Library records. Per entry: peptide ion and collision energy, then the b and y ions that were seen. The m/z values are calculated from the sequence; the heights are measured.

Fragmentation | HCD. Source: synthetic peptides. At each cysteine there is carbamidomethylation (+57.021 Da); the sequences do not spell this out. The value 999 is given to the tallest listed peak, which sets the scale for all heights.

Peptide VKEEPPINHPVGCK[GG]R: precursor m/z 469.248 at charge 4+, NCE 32
175.119 100 y_1+
228.171 170 b_2+
243.632 40 b_4++
289.147 20 y_3++
292.158 200 b_5++
323.168 10 y_7+++
340.684 80 b_6++
357.213 110 b_3+
367.192 20 y_5++
415.719 290 y_6++
417.257 70 y_2+
431.228 90 y_10+++
463.579 230 y_11+++
484.248 330 y_7++
486.256 350 b_4+
522.777 20 b_9++
541.270 260 y_8++
567.291 30 b_14+++
571.304 20 b_10++
577.287 150 y_3+
583.309 310 b_5+
592.305 40 y_14+++
597.812 240 y_9++
634.309 360 y_4+
646.338 959 y_10++
680.361 30 b_6+
694.864 330 y_11++
733.377 150 y_5+
793.445 10 b_7+
823.907 20 y_13++
830.430 999 y_6+
907.488 30 b_8+
967.489 80 y_7+
1044.547 10 b_9+
1081.532 40 y_8+
1194.616 10 y_9+

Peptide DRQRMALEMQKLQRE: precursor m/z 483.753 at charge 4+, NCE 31
148.060 110 y_1+
273.156 90 y_4++
278.651 40 b_4++
304.162 40 y_2+
337.203 120 y_5++
379.690 20 b_6++
401.233 20 y_6++
432.220 539 y_3+
436.232 150 b_7++
466.753 70 y_7++
500.753 999 b_8++
500.931 180 b_12+++
531.274 50 y_8++
545.304 929 y_4+
554.292 70 y_13+++
566.273 729 b_9++
587.816 40 y_9++
623.335 40 y_10++
630.303 739 b_10++
673.399 390 y_5+
687.336 40 b_5+
688.855 50 y_11++
694.350 220 b_11++
801.458 40 y_6+

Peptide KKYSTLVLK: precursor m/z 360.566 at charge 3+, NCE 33
129.102 999 b_2++
147.113 949 y_1+
180.136 20 y_3++
236.678 10 y_4++
254.150 20 b_4++
257.197 70 b_2+
260.197 869 y_2+
359.265 440 y_3+
420.261 40 b_3+
472.349 180 y_4+
507.293 30 b_4+
573.397 80 y_5+
608.340 70 b_5+
721.424 70 b_6+
820.493 10 b_7+

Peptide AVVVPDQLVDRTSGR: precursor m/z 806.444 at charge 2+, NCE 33
171.113 400 b_2+
175.119 100 y_1+
270.181 899 b_3+
369.250 50 b_4+
420.220 100 y_4+
516.283 999 y_9++
576.321 300 y_5+
622.323 450 y_11++
671.857 200 y_12++
721.392 150 y_13++
1243.639 200 y_11+

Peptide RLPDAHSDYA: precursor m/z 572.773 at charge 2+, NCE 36
253.118 100 y_2+
270.192 60 b_2+
345.688 360 b_6++
389.204 180 b_7++
446.717 999 b_8++
482.272 709 b_4+
528.249 60 b_9++
553.309 769 b_5+
592.236 20 y_5+
663.273 20 y_6+
690.368 170 b_6+
777.400 30 b_7+
892.427 110 b_8+

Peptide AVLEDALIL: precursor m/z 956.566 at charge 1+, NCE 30
132.102 30 y_1+
171.113 240 b_2+
245.186 60 y_2+
284.197 400 b_3+
413.239 270 b_4+
528.266 420 b_5+
599.304 999 b_6+
712.388 500 b_7+
825.472 100 b_8+

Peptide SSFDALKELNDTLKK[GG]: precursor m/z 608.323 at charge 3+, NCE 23
175.071 320 b_2+
261.156 70 y_1+
322.140 30 b_3+
359.708 30 y_5++
389.251 60 y_2+
416.730 70 y_6++
437.167 100 b_4+
439.716 20 b_8++
473.272 30 y_7++
496.258 30 b_9++
502.335 120 y_3+
508.204 70 b_5+
537.793 10 y_8++
553.280 60 b_10++
601.841 180 y_9++
603.382 130 y_4+
610.793 90 b_11++
621.288 60 b_6+
658.383 330 y_10++
661.317 60 b_12++
693.901 370 y_11++
718.409 170 y_5+
749.383 10 b_7+
751.415 879 y_12++
824.949 999 y_13++
832.452 170 y_6+
868.465 80 y_14++
878.425 120 b_8+
945.536 10 y_7+
991.509 70 b_9+
1074.579 10 y_8+
1105.552 10 b_10+
1220.579 10 b_11+

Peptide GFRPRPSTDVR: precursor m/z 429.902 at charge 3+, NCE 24
274.187 500 y_2+
307.680 26 b_5++
464.254 53 y_8++
507.759 999 b_9++

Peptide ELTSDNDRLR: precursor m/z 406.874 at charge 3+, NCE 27
175.119 30 y_1+
222.656 50 y_3++
243.134 20 b_2+
280.169 20 y_4++
288.203 10 y_2+
337.191 160 y_5++
394.704 200 y_6++
438.220 709 y_7++
444.304 20 y_3+
488.744 999 y_8++
545.286 50 y_9++

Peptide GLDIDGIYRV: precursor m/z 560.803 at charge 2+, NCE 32
118.086 20 y_1+
171.113 310 b_2+
274.187 40 y_2+
286.140 559 b_3+
399.224 20 b_4+
437.251 150 y_3+
514.251 20 b_5+
550.335 50 y_4+
607.356 689 y_5+
722.383 999 y_6+
835.467 330 y_7+
950.494 599 y_8+